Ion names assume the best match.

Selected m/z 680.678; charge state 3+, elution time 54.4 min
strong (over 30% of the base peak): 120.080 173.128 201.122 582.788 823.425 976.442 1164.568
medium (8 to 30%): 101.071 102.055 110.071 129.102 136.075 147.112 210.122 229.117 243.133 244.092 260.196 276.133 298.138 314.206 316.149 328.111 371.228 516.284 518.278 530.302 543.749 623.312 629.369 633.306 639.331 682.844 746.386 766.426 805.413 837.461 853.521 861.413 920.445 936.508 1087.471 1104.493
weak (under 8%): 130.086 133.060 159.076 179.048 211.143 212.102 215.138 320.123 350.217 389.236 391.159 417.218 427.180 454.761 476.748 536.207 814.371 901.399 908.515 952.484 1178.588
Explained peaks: 101.071 [imm. Q] | 102.055 [imm. E] | 110.071 [imm. H] | 129.102 [y1-H2O] | 130.086 [y1-NH3] | 147.112 [y1] | 173.128 [a2] | 201.122 [b2] | 215.138 [internal EL-CO] | 229.117 [internal DL] | 243.133 [internal EL] | 244.092 [internal QD] | 260.196 [y2] | 314.206 [b3] | 350.217 [internal IVH] | 371.228 [y3-H2O] | 389.236 [y3] | 518.278 [y4] | 543.749 [y9-H2O²⁺] | 633.306 [y5] | 746.386 [y6] | 805.413 [b8-H2O] | 814.371 [y14²⁺] | 823.425 [b8] | 861.413 [y7] | 908.515 [a9] | 920.445 [y16²⁺] | 936.508 [b9] | 976.442 [y8] | 1087.471 [y9-NH3] | 1104.493 [y9]
Ranking:
  SLIVHTDGIQDDLDEELK 0.99
Calculated monoisotopic mass: 2039.0059 Da | Source protein: Scaffold attachment factor B1-like isoform X1 (LOC116296390, A0A6P8I6C1) | Observed mass: 2039.012 Da

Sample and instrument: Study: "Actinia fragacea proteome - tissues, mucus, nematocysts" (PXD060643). The sample is from Actinia fragacea. Recorded for this sample: extract: SDT buffer protein extract, trypsin digest. For digestion, trypsin was used. Spectra from Q Exactive HF.